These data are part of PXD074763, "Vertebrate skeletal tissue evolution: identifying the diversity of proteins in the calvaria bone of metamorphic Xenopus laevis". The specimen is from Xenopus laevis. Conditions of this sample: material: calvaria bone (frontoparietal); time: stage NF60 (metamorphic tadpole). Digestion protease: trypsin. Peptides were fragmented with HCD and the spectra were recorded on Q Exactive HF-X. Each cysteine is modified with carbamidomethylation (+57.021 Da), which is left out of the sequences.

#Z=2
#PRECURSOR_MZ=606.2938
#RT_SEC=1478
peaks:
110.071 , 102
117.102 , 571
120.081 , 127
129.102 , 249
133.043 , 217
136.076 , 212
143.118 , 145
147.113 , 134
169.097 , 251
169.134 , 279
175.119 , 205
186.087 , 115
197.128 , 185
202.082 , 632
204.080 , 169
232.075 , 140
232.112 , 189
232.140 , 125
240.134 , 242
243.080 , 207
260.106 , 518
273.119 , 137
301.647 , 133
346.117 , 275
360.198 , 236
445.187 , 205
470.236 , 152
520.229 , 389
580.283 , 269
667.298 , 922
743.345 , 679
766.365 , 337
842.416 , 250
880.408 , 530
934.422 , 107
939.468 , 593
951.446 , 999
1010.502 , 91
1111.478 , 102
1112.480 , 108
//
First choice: SNAPVYSFNGR, 0.99
PTMs: none | Monoisotopic mass: 1210.5731 Da | Intensity explained: 30% | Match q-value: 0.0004 | Neutral mass: 1210.573 Da
What each peak is:
ion	m/z
imm(F)	120.081
imm(Y)	136.076
y1	175.119
b2	202.082
y2	232.140
b3	273.119
y8(2+)	470.236
y5	580.283
y6	743.345
y7	842.416
y8	939.468
y9	1010.502